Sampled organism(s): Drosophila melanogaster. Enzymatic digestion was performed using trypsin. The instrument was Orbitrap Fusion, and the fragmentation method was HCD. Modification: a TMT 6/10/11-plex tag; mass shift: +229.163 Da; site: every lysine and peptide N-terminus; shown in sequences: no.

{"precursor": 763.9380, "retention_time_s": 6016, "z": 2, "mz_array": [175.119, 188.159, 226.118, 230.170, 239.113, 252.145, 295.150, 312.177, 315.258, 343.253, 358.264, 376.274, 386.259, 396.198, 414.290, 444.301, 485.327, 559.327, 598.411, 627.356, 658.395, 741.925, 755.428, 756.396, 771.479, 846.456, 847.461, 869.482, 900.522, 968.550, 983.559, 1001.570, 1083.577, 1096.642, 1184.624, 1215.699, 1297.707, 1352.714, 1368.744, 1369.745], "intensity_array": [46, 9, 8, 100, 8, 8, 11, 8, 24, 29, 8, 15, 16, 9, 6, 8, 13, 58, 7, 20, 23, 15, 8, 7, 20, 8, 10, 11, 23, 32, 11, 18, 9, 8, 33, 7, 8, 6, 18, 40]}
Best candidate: ITDVLETITHR
Assignment confidence: 99%
Other contenders: none in contention
Elemental formula: C64[13C]4H116N17[15N]O21
Monoisotopic mass: 1525.8667 Da
Explained intensity: 73%
Cleavages seen: 9 of 10
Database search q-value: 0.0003
Protein match: Zinc finger protein indra (indra, Q8IRH5)
Protein positions: 43-53
Protein's organism: Drosophila melanogaster
Neutral mass: 1525.861 Da
Residues whose order the peaks leave open: I8-T9
Annotated peaks:
  175.119 y1
  230.170 tag ion
  239.113 internal TH
  295.150 y2-NH3
  312.177 y2
  315.258 a1
  343.253 b1
  396.198 y3-NH3
  444.301 b2
  559.327 b3
  627.356 y5
  658.395 b4
  755.428 precursor-NH3(2+)
  756.396 y6
  771.479 b5
  869.482 y7
  900.522 b6
  968.550 y8
  983.559 b7-H2O
  1001.570 b7
  1083.577 y9
  1096.642 b8-H2O
  1184.624 y10
  1215.699 b9